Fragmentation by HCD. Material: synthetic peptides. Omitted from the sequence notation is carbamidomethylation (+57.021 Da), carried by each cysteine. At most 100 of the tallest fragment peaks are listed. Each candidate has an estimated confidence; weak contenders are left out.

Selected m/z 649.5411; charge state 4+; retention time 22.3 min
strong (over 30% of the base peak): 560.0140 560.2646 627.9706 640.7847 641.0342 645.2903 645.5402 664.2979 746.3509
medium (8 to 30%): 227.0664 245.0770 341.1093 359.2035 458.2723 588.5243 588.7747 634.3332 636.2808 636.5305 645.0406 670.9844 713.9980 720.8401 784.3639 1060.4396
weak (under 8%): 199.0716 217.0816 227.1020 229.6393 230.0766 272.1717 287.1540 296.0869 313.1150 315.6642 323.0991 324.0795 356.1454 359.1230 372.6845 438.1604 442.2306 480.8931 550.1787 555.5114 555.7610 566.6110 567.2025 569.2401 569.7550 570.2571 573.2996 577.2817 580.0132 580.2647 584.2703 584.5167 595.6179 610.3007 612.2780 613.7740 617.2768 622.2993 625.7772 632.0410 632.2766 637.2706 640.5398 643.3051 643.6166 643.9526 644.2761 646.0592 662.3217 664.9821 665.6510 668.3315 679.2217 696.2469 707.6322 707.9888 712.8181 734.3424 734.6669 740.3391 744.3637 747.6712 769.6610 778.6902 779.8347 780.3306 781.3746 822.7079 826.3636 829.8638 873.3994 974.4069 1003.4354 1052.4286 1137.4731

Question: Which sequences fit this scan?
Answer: EDNPEEPSKEITSHEEGGGDVSPR
Confidence: confident, 99%
Lower-ranked matches: none in contention

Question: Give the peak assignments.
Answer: 217.0816 is a2+; 227.0664 is b2-H2O+; 227.1020 is int(PE); 229.6393 is y4++; 230.0766 is int(DN); 245.0770 is b2+; 272.1717 is y2+; 287.1540 is y5++; 315.6642 is y6++; 341.1093 is b3-H2O+; 356.1454 is int(PEE); 359.1230 is b3+; 359.2035 is y3+; 372.6845 is y8++; 438.1604 is b4-H2O+; 442.2306 is int(EPSK); 458.2723 is y4+; 480.8931 is y14+++; 560.0140 is y21++++; 560.2646 is y21++++ 13C; 566.6110 is y16+++; 567.2025 is b5-H2O+; 569.2401 is b10-H2O++; 570.2571 is y11++; 573.2996 is y5+; 588.5243 is y22++++; 588.7747 is y22++++ 13C; 595.6179 is y17+++; 613.7740 is y12++; 617.2768 is y23++++; 625.7772 is b11-H2O++; 627.9706 is y18+++; 645.0406 is p-H2O++++; 645.2903 is p-NH3++++; 645.5402 is p-NH3++++ 13C; 664.2979 is y13++; 670.9844 is y19+++; 696.2469 is b6-H2O+; 713.9980 is y20+++; 720.8401 is y14++; 744.3637 is y8+; 746.3509 is y21+++; 784.3639 is y22+++; 822.7079 is y23+++; 873.3994 is y9+; 974.4069 is b18-H2O++; 1060.4396 is b20-H2O++; 1137.4731 is b10-H2O+